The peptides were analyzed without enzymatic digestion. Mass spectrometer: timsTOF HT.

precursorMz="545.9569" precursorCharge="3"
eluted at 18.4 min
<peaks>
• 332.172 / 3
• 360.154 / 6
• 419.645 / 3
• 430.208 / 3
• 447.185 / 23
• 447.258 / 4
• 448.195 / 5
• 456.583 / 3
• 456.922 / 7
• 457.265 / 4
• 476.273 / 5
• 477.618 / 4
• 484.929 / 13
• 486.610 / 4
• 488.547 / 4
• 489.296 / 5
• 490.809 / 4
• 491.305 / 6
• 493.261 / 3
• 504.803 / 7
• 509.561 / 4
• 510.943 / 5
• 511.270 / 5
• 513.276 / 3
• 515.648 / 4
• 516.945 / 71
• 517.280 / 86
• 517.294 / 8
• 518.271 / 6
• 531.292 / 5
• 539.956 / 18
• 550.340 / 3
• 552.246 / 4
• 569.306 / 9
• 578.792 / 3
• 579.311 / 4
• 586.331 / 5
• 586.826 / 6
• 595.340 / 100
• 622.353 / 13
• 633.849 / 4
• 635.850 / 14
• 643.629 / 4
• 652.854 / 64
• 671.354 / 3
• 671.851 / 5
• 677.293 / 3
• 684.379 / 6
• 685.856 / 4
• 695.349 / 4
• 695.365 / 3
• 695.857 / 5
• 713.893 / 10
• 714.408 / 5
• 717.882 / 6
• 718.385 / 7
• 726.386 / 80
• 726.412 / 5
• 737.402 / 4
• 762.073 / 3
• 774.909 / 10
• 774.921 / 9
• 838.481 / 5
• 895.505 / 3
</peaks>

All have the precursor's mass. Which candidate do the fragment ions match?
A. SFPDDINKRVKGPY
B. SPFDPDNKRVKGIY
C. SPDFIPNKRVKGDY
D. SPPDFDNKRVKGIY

Selected: B, SPFDPDNKRVKGIY.

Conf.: 0.99
What each peak is:
* 595.340 = y10(2+)
* 517.280 = y13(3+)+i
* 726.386 = y12(2+)
* 516.945 = y13(3+)
* 652.854 = y11(2+)
* 447.185 = b4
* 539.956 = precursor-H2O(3+)
* 774.909 = y13(2+)
* 718.385 = y12-NH3(2+)+i
* 360.154 = int PFD
* 717.882 = y12-NH3(2+)
* 586.826 = y10-NH3(2+)
* 586.331 = y10-H2O(2+)
* 671.851 = b12(2+)+i
* 489.296 = y8(2+)
* 671.354 = b12(2+)
* 578.792 = b10(2+)